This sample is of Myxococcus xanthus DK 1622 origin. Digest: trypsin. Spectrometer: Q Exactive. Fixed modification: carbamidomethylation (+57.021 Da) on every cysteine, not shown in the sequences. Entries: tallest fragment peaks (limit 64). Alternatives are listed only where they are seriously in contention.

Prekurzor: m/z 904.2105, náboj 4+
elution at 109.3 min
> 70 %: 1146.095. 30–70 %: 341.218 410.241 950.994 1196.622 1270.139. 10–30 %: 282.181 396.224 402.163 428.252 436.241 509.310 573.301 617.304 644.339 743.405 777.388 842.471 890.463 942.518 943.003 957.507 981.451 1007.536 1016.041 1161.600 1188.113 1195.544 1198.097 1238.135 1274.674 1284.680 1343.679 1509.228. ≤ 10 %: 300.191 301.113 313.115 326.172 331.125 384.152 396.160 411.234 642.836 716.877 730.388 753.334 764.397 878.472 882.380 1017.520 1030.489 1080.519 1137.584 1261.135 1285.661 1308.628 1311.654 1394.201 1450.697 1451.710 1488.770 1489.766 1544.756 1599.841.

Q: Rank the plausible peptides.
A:
#1 NILSVADNTFM[Oxidation]TPYFQRPLDLGFDVVAHSTTK	0.99

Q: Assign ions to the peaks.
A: {"436.241": "y(4)", "573.301": "y(5)", "644.339": "y(6)", "743.405": "y(7)", "842.471": "y(8)", "957.507": "y(9)", "1161.600": "y(11)", "1274.674": "y(12)", "1599.841": "y(15)", "878.472": "y(16)^2", "942.518": "y(17)^2", "1016.041": "y(18)^2", "1146.095": "y(20)^2", "764.397": "y(20)^3", "1196.622": "y(21)^2", "1270.139": "y(22)^2", "1343.679": "y(23)^2", "1394.201": "y(24)^2", "341.218": "b(3)", "428.252": "b(4)", "1007.536": "y(18)-NH3^2", "1137.584": "y(20)-NH3^2", "1188.113": "y(21)-NH3^2", "1238.135": "y(22)-CH4SO^2", "1261.135": "y(22)-H2O^2", "410.241": "b(4)-H2O", "509.310": "b(5)-H2O", "282.181": "internal-LSV-H2O", "300.191": "internal-LSV", "301.113": "internal-ADN", "313.115": "internal-DNT-H2O", "326.172": "internal-PLD", "331.125": "internal-DNT", "396.160": "internal-TFM[Oxidation]", "402.163": "internal-ADNT"}

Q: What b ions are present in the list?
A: b3 and b4.

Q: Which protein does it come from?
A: Cys/Met metabolism PLP-dependent enzyme (MXAN_2035, Q1DAQ9), residues 164 to 195.

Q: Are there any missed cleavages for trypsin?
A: There are none.

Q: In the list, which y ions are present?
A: y4, y5, y6, y7, y8, y9, y11, y12, y15, y16, y17, y18, y20, y21, y22, y23 and y24.